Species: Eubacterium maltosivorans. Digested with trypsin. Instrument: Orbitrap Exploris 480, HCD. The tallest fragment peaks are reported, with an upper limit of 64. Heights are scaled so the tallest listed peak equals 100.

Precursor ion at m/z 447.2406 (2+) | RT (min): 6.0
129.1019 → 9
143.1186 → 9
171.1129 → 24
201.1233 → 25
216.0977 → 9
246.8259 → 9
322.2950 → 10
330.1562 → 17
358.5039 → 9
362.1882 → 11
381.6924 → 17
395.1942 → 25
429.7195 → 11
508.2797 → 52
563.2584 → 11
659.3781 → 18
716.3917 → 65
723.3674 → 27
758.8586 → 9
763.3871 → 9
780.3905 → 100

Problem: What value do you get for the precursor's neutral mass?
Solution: A neutral mass of 892.467 Da follows from (m/z − 1.00728) × 2.

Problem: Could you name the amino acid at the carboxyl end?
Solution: That is lysine (K).

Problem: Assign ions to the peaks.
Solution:
- y3 +M(ox)TK, 395.19
- y4 +I, 508.28
- y6 +SQ, 723.37
- y6++, 362.19
- y7 +G, 780.39
- b2 +LG, 171.11
- y1-H2O, 129.10
- y7-CH4SO, 716.39
- y7-H2O++, 381.69
- a2, 143.12
- internal-SQ, 216.10

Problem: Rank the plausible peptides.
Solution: LGSQIM(ox)TK [very strong]

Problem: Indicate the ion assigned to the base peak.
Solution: m/z 780.3905: y7, the last 7 residues (GSQIMTK), charge 1+.

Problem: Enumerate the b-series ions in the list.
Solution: b2.